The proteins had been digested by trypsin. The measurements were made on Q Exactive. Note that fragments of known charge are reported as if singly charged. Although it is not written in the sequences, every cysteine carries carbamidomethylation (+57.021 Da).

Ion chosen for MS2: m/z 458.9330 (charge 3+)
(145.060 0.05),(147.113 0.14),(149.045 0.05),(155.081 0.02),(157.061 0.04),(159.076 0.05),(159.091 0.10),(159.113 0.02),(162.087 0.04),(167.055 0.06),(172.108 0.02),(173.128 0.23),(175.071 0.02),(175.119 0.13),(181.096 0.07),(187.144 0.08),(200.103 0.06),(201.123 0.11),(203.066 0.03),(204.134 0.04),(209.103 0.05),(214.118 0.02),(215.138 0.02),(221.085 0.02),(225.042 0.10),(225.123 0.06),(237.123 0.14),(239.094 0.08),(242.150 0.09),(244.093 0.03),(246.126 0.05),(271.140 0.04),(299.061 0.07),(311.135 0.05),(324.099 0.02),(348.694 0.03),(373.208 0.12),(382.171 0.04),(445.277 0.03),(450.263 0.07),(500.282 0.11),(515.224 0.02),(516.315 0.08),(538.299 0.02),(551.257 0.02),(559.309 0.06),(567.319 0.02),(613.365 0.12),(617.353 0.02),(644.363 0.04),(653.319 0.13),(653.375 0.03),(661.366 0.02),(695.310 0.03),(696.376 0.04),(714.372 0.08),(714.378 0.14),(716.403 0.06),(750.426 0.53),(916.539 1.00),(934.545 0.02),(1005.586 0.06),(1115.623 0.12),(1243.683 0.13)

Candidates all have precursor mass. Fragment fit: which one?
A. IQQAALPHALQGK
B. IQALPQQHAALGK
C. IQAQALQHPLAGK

A, sequence IQQAALPHALQGK.

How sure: confident
Fragment matches: 750.426: y7; 147.113: y1; 242.150: b2; 516.315: y5; 225.123: b2-NH3; 1005.586: y10; 204.134: y2; 271.140: int QAA; 445.277: y4; 653.375: y6; 934.545: y9; 567.319: y11^2+